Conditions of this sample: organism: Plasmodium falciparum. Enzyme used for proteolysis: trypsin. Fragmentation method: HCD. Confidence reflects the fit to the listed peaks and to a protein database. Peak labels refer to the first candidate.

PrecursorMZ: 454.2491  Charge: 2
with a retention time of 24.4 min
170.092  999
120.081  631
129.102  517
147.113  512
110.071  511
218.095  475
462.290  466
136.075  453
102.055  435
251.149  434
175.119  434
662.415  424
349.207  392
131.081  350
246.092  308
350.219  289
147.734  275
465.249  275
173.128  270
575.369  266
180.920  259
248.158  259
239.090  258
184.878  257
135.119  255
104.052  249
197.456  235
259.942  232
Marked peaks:
147.11	y1
248.16	y2
349.21	y3
462.29	y4
575.37	y5
662.42	y6
246.09	b2
129.10	y1-H2O
218.10	a2
104.05	M immonium
Ranking:
#1 NMSIITTK (confidence 99%)
Monoisotopic mass: 906.4845 Da
Mass error: -0.9 ppm
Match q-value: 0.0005
Residues whose order the peaks leave open: N1-M2